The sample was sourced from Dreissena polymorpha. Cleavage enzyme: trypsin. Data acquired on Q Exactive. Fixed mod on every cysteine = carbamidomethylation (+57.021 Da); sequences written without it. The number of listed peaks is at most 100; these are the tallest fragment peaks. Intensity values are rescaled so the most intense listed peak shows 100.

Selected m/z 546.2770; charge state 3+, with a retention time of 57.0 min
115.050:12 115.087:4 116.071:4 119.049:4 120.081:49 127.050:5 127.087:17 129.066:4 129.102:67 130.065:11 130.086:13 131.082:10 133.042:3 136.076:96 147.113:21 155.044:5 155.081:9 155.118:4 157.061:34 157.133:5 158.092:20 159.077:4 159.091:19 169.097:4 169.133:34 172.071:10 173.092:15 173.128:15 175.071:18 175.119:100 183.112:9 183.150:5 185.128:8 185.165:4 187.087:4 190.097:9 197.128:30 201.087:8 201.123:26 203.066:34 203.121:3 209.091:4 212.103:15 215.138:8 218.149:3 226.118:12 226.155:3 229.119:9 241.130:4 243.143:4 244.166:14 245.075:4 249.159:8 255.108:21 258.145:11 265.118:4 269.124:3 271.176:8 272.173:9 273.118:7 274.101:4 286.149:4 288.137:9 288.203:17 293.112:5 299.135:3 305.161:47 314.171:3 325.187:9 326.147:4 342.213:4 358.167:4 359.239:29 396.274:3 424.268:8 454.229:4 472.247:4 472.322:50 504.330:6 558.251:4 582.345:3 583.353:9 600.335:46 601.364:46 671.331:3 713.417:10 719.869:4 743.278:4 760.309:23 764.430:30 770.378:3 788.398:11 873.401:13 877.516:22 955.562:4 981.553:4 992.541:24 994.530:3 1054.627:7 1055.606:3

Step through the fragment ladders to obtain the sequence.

Precursor record: m/z 546.2770 | charge 3+ | neutral mass 1635.809 Da.

y-ion series, C-terminus onward, starting at 19.018 (water plus a proton):
y1 175.119: +156.101 = R
y2 288.203: +113.084 = L/I
y3 359.239: +71.036 = A
y4 472.322: +113.083 = L/I
y5 601.364: +129.042 = E
y6 764.430: +163.066 = Y
y7 877.516: +113.086 = L/I
y8 992.541: +115.025 = D
Subtract the last y ion from the whole peptide (MH+): 644.28 = a gap, left open

Beginning at a proton (1.007), read the b ions from the N-terminus:
b2 203.066: +202.059 = tentatively A + M, or D + S, order unknown
b3 274.101: +71.035 = A
b(n) 760.309: +486.208 = a gap, left open
b(n) 873.401: +113.092 = L/I

The complement of y 992.541 lies 371.18 from b 274.101: a gap, left open

These singly charged ions give only part of the sequence: [202.059]A[371.18]DLYELALR. I and L are not distinguished.

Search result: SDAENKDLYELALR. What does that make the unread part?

The gap of 202.059 is SD, calculated 202.059.
The gap of 371.18 is ENK, calculated 371.180.
The whole peptide comes to 1635.810 Da, against 1635.809 measured.

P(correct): 0.99
Interpreted peaks:
136.08 immonium Y
158.09 y1-NH3
175.07 a2
175.12 y1
203.07 b2
271.18 y2-NH3
274.10 b3
288.20 y2
314.17 internal ELA
342.21 y3-NH3
359.24 y3
472.32 y4
583.35 y5-H2O
601.36 y5
743.28 b7-NH3
760.31 b7
764.43 y6
873.40 b8
877.52 y7
992.54 y8